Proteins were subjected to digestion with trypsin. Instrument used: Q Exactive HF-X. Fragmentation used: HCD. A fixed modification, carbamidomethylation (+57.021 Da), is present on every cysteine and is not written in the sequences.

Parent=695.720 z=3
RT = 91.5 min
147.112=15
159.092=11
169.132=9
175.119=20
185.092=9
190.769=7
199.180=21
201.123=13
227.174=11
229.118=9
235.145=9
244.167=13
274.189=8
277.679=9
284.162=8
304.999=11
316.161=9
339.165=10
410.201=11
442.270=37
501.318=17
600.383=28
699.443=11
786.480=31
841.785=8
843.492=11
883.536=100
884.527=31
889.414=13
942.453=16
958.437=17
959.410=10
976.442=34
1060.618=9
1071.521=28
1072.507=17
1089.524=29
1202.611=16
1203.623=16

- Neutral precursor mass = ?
  Applying (m/z − 1.00728) × 3 yields 2084.138 Da.

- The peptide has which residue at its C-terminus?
  Arginine, R.

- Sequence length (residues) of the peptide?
  It contains 19 residues.

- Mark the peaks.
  [(175.119, "y1"), (274.189, "y2"), (501.318, "y4"), (600.383, "y5"), (699.443, "y6"), (786.480, "y7"), (883.536, "y8"), (442.270, "y8++"), (339.165, "b3"), (410.201, "b4"), (889.414, "b8"), (976.442, "b9"), (1089.524, "b10"), (1202.611, "b11"), (958.437, "b9-H2O"), (959.410, "b9-NH3"), (1071.521, "b10-H2O"), (1072.507, "b10-NH3"), (185.092, "PS internal"), (199.180, "IL-CO internal"), (201.123, "SI internal"), (227.174, "IL internal"), (284.162, "PSV internal"), (1203.623, "b11 M+1")]

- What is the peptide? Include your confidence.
  (pyro)-QNLAQVHDSILPSVVNLVR
Assignment confidence: 0.99